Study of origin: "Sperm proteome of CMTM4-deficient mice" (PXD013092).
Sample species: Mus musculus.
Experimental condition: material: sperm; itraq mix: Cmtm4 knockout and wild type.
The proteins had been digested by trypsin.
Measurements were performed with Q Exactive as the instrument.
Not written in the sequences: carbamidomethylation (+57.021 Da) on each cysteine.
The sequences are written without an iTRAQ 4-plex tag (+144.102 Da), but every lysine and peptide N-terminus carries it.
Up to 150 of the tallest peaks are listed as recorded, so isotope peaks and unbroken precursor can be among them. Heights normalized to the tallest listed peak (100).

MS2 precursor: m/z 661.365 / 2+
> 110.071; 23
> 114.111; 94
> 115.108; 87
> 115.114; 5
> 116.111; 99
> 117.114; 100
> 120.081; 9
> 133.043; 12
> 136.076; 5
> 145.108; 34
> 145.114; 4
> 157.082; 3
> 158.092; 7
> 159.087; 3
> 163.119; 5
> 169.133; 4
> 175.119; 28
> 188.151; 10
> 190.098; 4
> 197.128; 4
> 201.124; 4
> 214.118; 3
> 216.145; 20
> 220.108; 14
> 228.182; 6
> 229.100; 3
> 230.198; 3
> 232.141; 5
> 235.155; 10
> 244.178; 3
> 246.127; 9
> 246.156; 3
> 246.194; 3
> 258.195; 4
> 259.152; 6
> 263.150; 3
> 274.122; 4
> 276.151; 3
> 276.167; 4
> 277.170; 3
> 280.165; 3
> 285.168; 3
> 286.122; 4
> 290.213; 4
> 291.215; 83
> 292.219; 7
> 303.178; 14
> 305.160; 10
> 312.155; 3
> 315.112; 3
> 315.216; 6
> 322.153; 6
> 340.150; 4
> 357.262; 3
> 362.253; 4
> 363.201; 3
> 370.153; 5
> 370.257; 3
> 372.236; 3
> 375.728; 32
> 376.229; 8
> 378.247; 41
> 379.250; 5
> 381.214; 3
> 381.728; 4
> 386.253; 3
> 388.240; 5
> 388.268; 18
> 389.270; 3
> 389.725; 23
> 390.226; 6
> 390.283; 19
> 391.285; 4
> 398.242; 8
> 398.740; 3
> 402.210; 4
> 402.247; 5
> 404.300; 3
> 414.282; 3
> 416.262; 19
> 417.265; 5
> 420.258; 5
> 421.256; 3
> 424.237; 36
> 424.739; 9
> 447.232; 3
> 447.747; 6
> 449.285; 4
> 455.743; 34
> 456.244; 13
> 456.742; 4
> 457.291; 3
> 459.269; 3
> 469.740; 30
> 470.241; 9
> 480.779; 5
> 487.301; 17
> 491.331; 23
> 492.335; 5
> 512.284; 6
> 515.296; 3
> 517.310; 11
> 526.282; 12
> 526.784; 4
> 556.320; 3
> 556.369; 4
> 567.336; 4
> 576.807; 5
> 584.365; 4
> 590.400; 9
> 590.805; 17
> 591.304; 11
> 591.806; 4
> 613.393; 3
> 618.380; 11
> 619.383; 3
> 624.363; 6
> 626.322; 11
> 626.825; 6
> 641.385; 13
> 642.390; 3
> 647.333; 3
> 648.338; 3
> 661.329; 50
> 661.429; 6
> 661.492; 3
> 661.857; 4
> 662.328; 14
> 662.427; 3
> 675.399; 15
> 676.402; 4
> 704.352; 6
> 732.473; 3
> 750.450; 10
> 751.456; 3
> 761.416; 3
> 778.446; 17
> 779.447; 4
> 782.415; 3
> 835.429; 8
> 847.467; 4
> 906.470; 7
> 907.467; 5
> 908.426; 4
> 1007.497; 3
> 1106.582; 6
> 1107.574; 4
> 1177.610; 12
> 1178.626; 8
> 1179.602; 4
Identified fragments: y1 at 291.215, y2 at 390.283, y4 at 618.380, y5 at 675.399, y6 at 835.429, y7 at 906.470, y9 at 1106.582, b1 at 216.145, b2 at 303.178, b3 at 416.262, b4 at 487.301, b5 at 647.333, b6 at 704.352, b2-H2O at 285.168, a1 at 188.151, a3 at 388.268, GPM internal at 286.122, CGP internal at 315.112, immonium C(cam) at 133.043, whole tag at 145.108, reporter at 114.111, reporter at 115.108, reporter at 115.114, reporter at 116.111, reporter at 117.114, y1 13C at 292.219, a3 13C at 389.270, y2 13C at 391.285, b3 13C at 417.265, y4 13C at 619.383, b5 13C at 648.338, y5 13C at 676.402, y7 13C at 907.467
Proposed sequence: ASLACGPMVK (99%)
Backbone bonds with an ion: 8 of 9; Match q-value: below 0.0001; From protein: Cytoplasmic dynein 1 heavy chain 1 (Dync1h1, Q9JHU4); Position in protein: 3383-3392; Taxon: Mus musculus